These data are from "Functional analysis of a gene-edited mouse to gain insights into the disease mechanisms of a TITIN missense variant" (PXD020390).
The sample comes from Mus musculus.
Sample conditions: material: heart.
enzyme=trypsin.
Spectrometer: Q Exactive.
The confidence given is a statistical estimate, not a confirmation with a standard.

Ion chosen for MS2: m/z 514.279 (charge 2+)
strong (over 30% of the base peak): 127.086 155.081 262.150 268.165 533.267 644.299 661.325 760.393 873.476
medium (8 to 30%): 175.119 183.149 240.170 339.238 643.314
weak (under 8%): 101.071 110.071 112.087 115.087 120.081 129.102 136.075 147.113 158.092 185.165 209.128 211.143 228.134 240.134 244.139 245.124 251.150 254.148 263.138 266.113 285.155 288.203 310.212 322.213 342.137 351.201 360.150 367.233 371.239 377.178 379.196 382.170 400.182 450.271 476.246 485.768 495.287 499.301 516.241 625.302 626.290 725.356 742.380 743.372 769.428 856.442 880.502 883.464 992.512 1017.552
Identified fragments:
175.119 y1
262.150 y2
377.178 y3
476.246 y4
533.267 y5
661.325 y6
760.393 y7
873.476 y8
485.768 y9(2+)
155.081 b2
268.165 b3
367.233 b4
495.287 b5
158.092 y1-17
244.139 y2-18
245.124 y2-17
360.150 y3-17
516.241 y5-17
643.314 y6-18
644.299 y6-17
742.380 y7-18
743.372 y7-17
127.086 a2
240.170 a3
339.238 a4
183.149 internal-PL-28
211.143 internal-PL
228.134 internal-VQ
285.155 internal-VQG
310.212 internal-PLV
400.182 internal-QGVD
101.071 imm(Q)
112.087 imm(R-17)
Candidate: GPLVQGVDSR
Confidence in the match: 0.99
Runners-up: none found
Chemical formula: C43H74N14O15
Matched intensity: 89%
Bond coverage: 9 of 9
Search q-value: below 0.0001
Protein: Titin (Ttn, A2ASS6)
Protein positions: 3746-3755
Protein's organism: Mus musculus